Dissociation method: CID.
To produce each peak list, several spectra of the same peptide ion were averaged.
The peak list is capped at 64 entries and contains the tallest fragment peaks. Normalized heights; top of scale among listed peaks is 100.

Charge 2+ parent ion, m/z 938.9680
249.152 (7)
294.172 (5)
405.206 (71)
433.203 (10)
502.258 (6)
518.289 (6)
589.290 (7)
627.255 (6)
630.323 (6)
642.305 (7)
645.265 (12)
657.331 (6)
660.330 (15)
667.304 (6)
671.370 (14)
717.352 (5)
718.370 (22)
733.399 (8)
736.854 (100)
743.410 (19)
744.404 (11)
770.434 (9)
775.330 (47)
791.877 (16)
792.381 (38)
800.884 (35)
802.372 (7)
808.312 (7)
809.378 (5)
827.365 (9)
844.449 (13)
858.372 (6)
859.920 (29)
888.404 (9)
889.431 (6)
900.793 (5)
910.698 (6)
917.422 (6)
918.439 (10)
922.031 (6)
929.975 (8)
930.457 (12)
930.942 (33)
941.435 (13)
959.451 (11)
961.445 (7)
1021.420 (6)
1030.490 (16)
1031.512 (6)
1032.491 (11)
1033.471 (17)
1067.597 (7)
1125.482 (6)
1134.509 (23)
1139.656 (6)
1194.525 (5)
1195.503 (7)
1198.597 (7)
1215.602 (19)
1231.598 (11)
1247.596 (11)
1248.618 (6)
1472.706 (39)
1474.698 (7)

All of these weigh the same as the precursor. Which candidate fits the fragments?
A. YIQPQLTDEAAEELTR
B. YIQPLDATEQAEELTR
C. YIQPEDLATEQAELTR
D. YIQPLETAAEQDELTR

Option: A; peptide: YIQPQLTDEAAEELTR.

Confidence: almost certain
Interpreted peaks:
mz,ion
518.289,y4
718.370,y6
918.439,y8
1033.471,y9
1134.509,y10
1247.596,y11
1472.706,y13
736.854,y13²⁺
800.884,y14²⁺
405.206,b3
502.258,b4
630.323,b5
743.410,b6
844.449,b7
959.451,b8
791.877,y14-H2O²⁺
792.381,y14-NH3²⁺
249.152,a2
930.457,parent-NH3²⁺
744.404,b6 iso1
1248.618,y11 iso1